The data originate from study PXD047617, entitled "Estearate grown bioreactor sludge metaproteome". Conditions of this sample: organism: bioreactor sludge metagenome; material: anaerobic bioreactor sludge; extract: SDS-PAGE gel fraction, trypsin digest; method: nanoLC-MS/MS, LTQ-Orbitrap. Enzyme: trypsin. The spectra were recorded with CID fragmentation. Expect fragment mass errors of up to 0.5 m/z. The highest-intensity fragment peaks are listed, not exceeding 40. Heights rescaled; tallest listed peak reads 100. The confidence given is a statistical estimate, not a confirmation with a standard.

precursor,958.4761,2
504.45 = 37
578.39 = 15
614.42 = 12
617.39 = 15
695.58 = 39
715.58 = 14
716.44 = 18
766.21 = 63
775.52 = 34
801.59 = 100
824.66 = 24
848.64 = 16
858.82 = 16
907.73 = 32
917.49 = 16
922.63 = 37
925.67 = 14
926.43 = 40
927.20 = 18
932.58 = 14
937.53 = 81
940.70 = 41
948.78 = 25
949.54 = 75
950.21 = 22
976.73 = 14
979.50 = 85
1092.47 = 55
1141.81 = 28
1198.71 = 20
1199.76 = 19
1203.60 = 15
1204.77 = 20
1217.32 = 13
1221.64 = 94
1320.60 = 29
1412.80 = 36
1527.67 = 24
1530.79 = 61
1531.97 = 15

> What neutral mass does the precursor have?
1914.938 Da. Working: subtract the proton mass 1.00728 from the m/z, then multiply by 2.

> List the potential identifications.
GAADAPLVEIGM[Oxidation]GTLDQNK
Estimated confidence: 99%

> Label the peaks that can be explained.
y4 504.45, b7-H2O 578.39, y5 617.39, b8 695.58, y14++ 766.21, y7 775.52, y15++ 801.59, b9 824.66, y8 922.63, b10 937.53, precursor-H2O++ 949.54, b11-H2O 976.73, y9 979.50, y10 1092.47, b12 1141.81, b13 1198.71, b13 13C 1199.76, y11-H2O 1203.60, y11-NH3 1204.77, y11 1221.64, y12 1320.60, b15 1412.80, b16 1527.67, y14 1530.79, y14 13C 1531.97

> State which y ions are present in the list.
y4, y5, y7, y8, y9, y10, y11, y12, y14 and y15.

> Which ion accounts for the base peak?
The annotation at m/z 801.59 is y15++, which stands for the last 15 residues (APLVEIGMGTLDQNK), charge 2+.

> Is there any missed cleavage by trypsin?
No site was missed.

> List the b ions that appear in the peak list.
b8, b9, b10, b12, b13, b15 and b16.